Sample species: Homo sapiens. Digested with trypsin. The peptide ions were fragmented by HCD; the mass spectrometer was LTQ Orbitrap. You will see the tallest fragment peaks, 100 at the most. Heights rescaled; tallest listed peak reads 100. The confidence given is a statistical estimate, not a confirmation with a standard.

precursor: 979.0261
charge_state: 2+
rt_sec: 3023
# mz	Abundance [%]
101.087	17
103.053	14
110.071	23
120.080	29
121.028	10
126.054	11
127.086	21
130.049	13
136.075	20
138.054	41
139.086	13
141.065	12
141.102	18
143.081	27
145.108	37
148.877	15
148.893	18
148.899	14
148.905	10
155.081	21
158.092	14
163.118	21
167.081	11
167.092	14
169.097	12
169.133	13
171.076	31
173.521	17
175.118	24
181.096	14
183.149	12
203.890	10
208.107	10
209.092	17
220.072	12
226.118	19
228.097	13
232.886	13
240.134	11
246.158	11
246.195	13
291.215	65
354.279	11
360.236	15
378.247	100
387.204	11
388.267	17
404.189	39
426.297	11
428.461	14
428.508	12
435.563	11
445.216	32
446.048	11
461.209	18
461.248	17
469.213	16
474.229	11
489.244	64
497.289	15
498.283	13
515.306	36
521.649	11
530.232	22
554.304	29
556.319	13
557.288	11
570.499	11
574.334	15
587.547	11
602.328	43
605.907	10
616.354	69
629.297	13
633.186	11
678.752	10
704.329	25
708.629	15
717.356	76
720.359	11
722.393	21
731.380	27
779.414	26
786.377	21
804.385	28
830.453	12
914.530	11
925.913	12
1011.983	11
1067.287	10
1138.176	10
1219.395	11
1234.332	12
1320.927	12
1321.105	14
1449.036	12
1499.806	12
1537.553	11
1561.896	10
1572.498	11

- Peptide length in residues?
  The peptide is 15 residues long.

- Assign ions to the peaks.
  291.215  y1 +K[+144.1021]
378.247  y2 +S
515.306  y3 +H
616.354  y4 +T
731.380  y5 +D
830.453  y6 +V
489.244  b3 +[+144.1021]-ETN
602.328  b4 +L
717.356  b5 +D
804.385  b6 +S
360.236  y2-H2O
498.283  y3-NH3
786.377  b6-H2O
246.158  a1
461.248  a3
574.334  a4
110.071  Imm-H
145.108  whole tag

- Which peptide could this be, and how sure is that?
  [+144.1021]-ETNLDSLPLVDTHSK[+144.1021] - confident, 99%

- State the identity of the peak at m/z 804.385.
  m/z 804.385: b6, the first 6 residues (ETNLDS), charge 1+.